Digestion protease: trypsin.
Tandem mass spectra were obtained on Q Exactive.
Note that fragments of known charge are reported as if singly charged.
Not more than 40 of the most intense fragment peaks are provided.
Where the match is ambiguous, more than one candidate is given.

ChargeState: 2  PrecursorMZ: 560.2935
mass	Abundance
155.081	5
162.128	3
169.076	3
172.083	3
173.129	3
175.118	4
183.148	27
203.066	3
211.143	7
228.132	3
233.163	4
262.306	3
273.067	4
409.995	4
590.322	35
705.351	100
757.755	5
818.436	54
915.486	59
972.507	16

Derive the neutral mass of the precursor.
It is 1118.572 Da, since (m/z − 1.00728) × 2 gives that value.

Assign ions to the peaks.
175.118 [y1 +R], 590.322 [y5], 705.351 [y6 +D], 818.436 [y7 +L], 915.486 [y8 +P], 972.507 [y9 +G], 155.081 [int. GP], 183.148 [int. PL-CO], 203.066 [int. DS], 211.143 [int. PL], 228.132 [int. LN]

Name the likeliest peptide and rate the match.
FGPLDSLNTR
Reliability: high, 99%

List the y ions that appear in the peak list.
y1, y5, y6, y7, y8 and y9.